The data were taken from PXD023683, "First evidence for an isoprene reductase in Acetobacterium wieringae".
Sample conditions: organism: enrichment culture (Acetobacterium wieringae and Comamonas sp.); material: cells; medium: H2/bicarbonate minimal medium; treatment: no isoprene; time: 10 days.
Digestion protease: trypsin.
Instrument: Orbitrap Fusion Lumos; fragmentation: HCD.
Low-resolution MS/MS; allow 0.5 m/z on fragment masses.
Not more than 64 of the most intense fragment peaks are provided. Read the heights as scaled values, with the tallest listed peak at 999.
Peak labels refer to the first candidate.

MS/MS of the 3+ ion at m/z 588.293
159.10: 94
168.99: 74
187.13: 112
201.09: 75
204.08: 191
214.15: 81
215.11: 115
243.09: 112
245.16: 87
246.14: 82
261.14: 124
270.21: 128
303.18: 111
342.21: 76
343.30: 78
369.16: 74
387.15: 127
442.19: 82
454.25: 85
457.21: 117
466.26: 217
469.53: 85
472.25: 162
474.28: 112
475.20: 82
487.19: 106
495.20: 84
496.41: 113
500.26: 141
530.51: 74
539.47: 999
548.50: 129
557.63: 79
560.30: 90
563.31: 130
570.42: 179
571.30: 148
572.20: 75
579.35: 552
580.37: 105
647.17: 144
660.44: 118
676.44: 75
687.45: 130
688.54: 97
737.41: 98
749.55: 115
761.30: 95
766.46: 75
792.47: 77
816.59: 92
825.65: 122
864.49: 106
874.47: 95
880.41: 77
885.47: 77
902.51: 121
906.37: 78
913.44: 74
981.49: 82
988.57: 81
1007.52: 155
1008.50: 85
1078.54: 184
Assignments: [(261.14, "y2 +NK"), (474.28, "y4 +NV"), (766.46, "y6 +EY"), (913.44, "y7 +F"), (647.17, "y10++ +HEL"), (761.30, "y12++ +VE"), (825.65, "y13++ +E"), (243.09, "b2 +IE"), (737.41, "b6"), (369.16, "b6++"), (343.30, "y3-NH3"), (215.11, "a2"), (457.21, "y7++ or y4-NH3")]
Best hit: IEVEHELFEYNVNK - near certain, 99%
Mods: none | Chemical formula: C80H119N19O26 | Calculated monoisotopic mass: 1761.8574 Da | Matched intensity: 16% | Bonds covered: 8 of 13 | Neutral mass: 1761.857 Da | Order not shown by the fragments: V3-E4, H5-E6, E9-Y10, N11-V12, N13-K14